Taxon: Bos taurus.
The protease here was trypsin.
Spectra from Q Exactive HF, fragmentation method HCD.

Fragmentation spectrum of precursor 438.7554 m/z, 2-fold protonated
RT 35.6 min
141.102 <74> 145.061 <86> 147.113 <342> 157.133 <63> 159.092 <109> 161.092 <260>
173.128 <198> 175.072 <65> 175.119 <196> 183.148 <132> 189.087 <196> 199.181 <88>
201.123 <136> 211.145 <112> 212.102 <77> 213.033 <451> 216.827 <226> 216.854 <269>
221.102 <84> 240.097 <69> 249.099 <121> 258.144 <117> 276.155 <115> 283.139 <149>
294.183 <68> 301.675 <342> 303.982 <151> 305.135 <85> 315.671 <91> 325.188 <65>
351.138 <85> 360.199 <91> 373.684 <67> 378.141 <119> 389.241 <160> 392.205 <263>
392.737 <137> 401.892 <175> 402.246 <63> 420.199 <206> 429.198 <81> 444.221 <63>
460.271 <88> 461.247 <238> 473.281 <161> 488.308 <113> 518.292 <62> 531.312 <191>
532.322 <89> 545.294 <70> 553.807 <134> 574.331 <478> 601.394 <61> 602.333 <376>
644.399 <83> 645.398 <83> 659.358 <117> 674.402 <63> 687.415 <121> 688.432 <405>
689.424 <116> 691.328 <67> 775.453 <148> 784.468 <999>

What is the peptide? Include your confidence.
TSSLVLEK (0.99)

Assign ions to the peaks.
{"147.113": "y1+", "161.092": "a2+", "189.087": "b2+", "258.144": "y2-H2O+", "276.155": "y2+", "389.241": "y3+", "488.308": "y4+", "601.394": "y5+", "688.432": "y6+", "775.453": "y7+"}
Likely also present: LPANHPLLTGQR (3+, m/z 439.59): y1+ 175.119, b2+ 211.145, y3+ 360.199, y4+ 461.247, y5+ 574.331, y6+ 687.415, y7+ 784.468